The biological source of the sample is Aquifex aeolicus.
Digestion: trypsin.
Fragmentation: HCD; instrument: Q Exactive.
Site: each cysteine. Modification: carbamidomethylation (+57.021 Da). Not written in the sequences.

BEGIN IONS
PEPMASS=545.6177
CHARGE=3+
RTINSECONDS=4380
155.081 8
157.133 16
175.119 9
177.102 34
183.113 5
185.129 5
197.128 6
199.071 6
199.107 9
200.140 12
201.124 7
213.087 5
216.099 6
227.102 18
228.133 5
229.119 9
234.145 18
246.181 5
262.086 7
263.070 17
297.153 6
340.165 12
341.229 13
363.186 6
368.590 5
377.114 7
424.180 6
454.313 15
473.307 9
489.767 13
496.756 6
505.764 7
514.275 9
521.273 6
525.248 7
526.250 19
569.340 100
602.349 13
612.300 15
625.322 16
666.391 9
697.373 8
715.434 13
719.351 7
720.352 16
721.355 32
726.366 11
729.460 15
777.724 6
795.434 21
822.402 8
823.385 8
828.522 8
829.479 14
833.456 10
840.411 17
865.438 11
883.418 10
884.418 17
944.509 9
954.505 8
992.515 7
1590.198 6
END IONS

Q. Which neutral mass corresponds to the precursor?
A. The expression (m/z − 1.00728) × 3 evaluates to 1633.831 Da.

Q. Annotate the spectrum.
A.
ion	m/z
y2	234.145
y3	363.186
y4	526.250
y5	625.322
y6	726.366
y7	840.411
b3	341.229
b4	454.313
b5	569.340
b6	666.391
b7	795.434
b9^2+	505.764
y7-H2O	822.402
y7-NH3	823.385
y9-NH3^2+	525.248
b9-H2O	992.515
b9-H2O^2+	496.756

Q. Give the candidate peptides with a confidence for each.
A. RAILDPENTVYESK
ID confidence: confident